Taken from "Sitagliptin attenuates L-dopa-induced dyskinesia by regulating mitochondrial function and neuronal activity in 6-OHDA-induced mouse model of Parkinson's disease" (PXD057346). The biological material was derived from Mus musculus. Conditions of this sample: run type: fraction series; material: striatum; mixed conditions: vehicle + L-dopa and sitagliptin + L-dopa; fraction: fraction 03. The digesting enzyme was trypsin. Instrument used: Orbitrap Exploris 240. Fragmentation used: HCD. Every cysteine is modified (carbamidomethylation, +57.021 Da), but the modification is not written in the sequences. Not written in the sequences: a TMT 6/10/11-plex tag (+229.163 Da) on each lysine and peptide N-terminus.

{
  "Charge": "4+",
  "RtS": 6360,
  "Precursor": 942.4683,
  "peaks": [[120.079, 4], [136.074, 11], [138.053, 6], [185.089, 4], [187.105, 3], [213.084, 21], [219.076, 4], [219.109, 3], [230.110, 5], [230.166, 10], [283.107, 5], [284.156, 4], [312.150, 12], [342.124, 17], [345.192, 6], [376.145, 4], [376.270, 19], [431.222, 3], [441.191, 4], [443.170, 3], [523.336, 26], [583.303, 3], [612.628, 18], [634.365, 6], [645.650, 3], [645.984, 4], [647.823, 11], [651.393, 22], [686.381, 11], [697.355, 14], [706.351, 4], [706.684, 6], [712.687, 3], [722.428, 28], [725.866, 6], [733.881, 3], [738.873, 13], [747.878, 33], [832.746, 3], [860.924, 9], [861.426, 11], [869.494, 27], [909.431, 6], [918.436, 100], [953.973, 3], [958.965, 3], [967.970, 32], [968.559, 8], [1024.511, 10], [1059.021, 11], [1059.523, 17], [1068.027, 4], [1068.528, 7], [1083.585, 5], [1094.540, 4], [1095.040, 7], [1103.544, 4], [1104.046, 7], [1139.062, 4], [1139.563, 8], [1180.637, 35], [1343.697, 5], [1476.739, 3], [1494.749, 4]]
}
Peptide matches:
1) DLIDRHGEEVTPEDVLSAAM(+15.99)YPDVFAQFK [confident, 99%]
Modifications: oxidation on M20; Formula: C163[13C]8H262N38[15N]2O53S; Error: -13.9 ppm; Bond coverage: 22 of 28; Measured neutral mass: 3765.844 Da; Stretches of unproven order: L2-D4, R5-E8, P12-E13
Identified fragments:
120.08: F immonium
136.07: Y immonium
185.09: internal PD-CO
213.08: internal PD
219.08: internal AM(+15.99)
219.11: internal FA
230.11: internal SAA
230.17: whole tag
312.15: internal PDV
342.12: internal PED
345.19: b1
376.15: internal YPD
376.27: y1
441.19: internal PEDV
443.17: internal TPED
523.34: y2
583.30: b8^2
612.63: b14^3
634.37: y3-NH3
645.65: b15^3
645.98: b15^3+i
647.82: b9^2
651.39: y3
686.38: b4
697.36: b10^2
722.43: y4
738.87: b11-H2O^2
747.88: b11^2
860.92: b13^2
861.43: b13^2+i
869.49: y5
909.43: b14-H2O^2
918.44: b14^2
958.97: b15-H2O^2
967.97: b15^2
968.56: y6
1024.51: b16^2
1059.02: b17-H2O^2
1059.52: b17-NH3^2
1068.03: b17^2
1068.53: b17^2+i
1083.59: y7
1094.54: b18-H2O^2
1095.04: b18-NH3^2
1103.54: b18^2
1104.05: b18^2+i
1139.06: b19^2
1139.56: b19^2+i
1180.64: y8
1343.70: y9
1476.74: b11-H2O
1494.75: b11